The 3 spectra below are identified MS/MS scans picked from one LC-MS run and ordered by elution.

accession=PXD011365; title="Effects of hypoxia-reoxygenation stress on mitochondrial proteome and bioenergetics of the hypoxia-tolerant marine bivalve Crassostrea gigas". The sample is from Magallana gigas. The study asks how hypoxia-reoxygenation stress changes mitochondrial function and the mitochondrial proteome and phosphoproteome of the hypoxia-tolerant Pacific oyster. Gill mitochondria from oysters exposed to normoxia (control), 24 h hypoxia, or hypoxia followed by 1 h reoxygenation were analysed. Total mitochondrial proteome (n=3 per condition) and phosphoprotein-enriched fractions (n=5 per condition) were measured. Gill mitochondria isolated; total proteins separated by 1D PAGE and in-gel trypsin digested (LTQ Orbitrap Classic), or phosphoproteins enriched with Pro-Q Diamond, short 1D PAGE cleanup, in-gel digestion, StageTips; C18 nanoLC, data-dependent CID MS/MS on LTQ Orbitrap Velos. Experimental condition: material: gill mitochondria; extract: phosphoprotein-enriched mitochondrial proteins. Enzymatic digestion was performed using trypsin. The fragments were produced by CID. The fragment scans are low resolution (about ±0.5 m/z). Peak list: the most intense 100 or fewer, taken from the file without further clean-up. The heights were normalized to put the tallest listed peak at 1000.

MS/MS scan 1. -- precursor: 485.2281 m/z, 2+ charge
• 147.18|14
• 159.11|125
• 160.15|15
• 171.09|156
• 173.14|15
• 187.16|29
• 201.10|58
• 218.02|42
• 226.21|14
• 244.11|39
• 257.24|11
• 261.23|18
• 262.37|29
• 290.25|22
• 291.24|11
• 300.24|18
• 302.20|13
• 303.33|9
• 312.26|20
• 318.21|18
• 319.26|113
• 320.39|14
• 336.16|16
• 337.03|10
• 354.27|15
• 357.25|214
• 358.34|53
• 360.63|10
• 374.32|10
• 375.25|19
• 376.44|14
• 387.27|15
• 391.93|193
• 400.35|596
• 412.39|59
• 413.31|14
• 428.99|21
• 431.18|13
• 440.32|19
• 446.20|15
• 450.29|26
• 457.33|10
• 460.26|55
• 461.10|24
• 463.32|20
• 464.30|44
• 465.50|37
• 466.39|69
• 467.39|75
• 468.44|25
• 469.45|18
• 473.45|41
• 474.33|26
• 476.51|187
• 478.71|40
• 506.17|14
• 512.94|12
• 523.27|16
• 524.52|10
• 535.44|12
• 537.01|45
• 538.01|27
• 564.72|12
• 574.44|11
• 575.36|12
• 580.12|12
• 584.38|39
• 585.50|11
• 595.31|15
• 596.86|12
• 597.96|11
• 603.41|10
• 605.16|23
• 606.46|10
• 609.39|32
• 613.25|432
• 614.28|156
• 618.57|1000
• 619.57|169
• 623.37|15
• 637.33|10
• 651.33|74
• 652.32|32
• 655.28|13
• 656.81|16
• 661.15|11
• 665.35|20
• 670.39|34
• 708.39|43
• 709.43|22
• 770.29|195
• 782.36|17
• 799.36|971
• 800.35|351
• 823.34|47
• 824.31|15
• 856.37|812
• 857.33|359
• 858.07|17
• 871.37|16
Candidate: IGWMYGDK
ID confidence: very strong, 99%
Annotated peaks: y3+ 319.26, y5+ 613.25, y6+ 799.36, y6++ 400.35, y7+ 856.37, b2+ 171.09, b3+ 357.25, b5+ 651.33, b6+ 708.39, b7+ 823.34, y2-H2O+ 244.11, y4-H2O+ 464.30, a4+ 460.26, precursor-H2O++ 476.51, imm(W) 159.11, b3+ 13C 358.34, y5+ 13C 614.28, b5+ 13C 652.32, b6+ 13C 709.43, y6+ 13C 800.35, b7+ 13C 824.31, y7+ 13C 857.33

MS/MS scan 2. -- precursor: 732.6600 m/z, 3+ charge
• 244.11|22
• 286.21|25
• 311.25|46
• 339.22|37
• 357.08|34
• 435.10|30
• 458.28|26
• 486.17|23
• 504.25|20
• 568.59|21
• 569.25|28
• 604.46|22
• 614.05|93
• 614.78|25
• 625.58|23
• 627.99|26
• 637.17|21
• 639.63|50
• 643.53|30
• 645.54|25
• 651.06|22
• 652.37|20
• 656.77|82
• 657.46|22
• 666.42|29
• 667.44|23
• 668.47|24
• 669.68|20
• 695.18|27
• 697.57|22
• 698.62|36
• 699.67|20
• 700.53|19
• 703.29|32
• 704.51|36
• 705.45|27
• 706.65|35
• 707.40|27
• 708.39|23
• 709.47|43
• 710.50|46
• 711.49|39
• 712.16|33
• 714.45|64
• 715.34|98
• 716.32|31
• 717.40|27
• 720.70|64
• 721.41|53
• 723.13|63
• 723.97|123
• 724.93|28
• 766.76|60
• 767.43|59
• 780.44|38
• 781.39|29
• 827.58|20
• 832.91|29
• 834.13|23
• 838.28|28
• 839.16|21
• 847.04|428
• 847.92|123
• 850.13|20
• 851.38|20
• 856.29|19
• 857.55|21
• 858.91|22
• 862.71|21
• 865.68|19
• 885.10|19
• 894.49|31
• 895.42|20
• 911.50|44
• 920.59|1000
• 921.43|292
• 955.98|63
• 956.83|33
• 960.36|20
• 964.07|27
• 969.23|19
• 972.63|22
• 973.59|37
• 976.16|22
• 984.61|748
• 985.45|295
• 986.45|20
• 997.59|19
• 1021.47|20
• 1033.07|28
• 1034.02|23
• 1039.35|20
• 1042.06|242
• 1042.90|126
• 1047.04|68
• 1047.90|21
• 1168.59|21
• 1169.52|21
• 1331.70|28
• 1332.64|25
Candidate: LDGAFC[Carbamidomethyl]DYTEEDKMNFLK
ID confidence: very strong, 99%
Annotated peaks: y5+ 652.37, y6+ 780.44, y10++ 627.99, y13++ 847.04, y14++ 920.59, y14+++ 614.05, y15++ 955.98, y16++ 984.61, y16+++ 656.77, y17++ 1042.06, b3+ 286.21, b4+ 357.08

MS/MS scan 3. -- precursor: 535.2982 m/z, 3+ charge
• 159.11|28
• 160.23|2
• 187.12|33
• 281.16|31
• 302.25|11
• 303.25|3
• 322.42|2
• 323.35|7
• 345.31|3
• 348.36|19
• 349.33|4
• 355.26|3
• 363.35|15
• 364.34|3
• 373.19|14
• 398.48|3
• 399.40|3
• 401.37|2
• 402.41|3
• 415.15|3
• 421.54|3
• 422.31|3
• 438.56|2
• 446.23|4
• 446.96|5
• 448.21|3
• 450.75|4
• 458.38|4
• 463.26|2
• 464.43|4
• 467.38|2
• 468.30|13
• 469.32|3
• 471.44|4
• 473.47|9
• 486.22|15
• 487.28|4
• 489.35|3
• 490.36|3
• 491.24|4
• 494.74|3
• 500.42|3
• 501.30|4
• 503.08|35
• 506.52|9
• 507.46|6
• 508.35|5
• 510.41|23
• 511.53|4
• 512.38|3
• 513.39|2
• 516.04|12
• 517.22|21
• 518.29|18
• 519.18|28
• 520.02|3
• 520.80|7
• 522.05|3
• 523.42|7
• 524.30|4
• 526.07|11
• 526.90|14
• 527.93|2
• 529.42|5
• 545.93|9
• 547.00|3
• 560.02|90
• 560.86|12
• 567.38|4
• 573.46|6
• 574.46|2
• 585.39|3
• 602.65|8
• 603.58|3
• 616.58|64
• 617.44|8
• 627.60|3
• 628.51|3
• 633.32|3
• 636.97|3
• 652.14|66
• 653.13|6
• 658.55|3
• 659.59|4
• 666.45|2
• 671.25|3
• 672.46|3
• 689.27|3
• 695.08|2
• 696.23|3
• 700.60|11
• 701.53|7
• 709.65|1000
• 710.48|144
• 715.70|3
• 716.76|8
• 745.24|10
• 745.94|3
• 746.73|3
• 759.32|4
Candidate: SVDALVQFVKDQVR
ID confidence: strong, 90%
Annotated peaks: y4+ 517.22, y8++ 510.41, y9++ 560.02, y10++ 616.58, y11++ 652.14, y12++ 709.65, b2+ 187.12, a2+ 159.11